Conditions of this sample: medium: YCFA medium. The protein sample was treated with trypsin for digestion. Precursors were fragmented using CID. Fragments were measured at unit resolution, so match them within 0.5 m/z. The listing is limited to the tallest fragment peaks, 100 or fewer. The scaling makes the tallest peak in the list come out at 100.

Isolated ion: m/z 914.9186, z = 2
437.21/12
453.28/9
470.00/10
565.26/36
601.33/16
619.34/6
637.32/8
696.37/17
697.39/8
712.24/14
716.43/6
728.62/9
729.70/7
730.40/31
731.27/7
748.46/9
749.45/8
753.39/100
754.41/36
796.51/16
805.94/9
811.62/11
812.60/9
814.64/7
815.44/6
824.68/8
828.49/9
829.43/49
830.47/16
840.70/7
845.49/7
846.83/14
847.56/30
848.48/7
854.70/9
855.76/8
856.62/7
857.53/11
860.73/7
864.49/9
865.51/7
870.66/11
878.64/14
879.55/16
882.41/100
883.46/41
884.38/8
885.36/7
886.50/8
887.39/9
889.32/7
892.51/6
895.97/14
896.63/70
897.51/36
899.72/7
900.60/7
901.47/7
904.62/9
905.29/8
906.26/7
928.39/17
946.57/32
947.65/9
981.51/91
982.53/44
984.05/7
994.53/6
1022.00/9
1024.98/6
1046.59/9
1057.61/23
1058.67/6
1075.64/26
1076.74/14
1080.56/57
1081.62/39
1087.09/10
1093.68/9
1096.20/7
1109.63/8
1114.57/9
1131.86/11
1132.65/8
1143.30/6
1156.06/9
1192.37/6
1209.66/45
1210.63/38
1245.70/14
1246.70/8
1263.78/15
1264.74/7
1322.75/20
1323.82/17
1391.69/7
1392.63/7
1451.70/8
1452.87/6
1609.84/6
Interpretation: M[Oxidation]QTELDLVEGMEFDR
Match probability: 90%
Other candidates: -
Precursor error: +11.3 ppm; Matched intensity: 25%; Backbone bonds with an ion: 7 of 14; Source protein: Chaperonin GroEL (groEL, A0A1M5YVS5); Location: 181-195; Protein's organism: Butyrivibrio fibrisolvens; Measured neutral mass: 1827.823 Da; Cleavage: one end was not made by the enzyme; Residues whose order the peaks leave open: M1-L5, D6-L7, F13-R15
Annotated peaks:
437.21 → y3
697.39 → y5
883.46 → y7
982.53 → y8
1210.63 → y10
619.34 → b5
847.56 → b7
946.57 → b8
1075.64 → b9
1263.78 → b11
601.33 → b5-H2O
716.43 → b6-H2O
829.43 → b7-H2O
1057.61 → b9-H2O
1114.57 → b10-H2O
1245.70 → b11-H2O
848.48 → b7 isotope
884.38 → y7 isotope
947.65 → b8 isotope
1076.74 → b9 isotope
1264.74 → b11 isotope